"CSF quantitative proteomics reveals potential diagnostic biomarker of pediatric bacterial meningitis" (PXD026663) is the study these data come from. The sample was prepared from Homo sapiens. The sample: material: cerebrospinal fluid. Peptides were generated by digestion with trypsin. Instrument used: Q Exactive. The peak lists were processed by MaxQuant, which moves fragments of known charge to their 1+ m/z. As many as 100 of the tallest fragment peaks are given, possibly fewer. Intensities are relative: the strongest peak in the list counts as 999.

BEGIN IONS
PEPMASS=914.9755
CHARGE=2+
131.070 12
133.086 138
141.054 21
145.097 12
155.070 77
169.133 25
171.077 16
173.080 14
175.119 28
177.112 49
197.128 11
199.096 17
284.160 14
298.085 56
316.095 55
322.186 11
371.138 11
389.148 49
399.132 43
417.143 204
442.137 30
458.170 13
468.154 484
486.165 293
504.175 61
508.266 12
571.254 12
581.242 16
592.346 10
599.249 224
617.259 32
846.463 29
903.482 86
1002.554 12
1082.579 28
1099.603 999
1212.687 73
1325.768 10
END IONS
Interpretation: C[+39.9949]TATSLIPVGPIQWFR
Posterior probability: 70%
Not ruled out: none found
Measured neutral mass: 1827.936 Da
Fragment assignments: 169.13 internal PV-28, 175.12 y1, 197.13 internal PV, 298.09 b3-18, 316.10 b3, 322.19 y2, 389.15 a4, 399.13 b4-18, 417.14 b4, 486.17 b5-18, 504.18 b5, 508.27 y3, 592.35 internal PVGPIQ, 599.25 b6-18, 617.26 b6, 846.46 y6, 903.48 y7, 1002.55 y8, 1082.58 y9-17, 1099.60 y9, 1212.69 y10, 1325.77 y11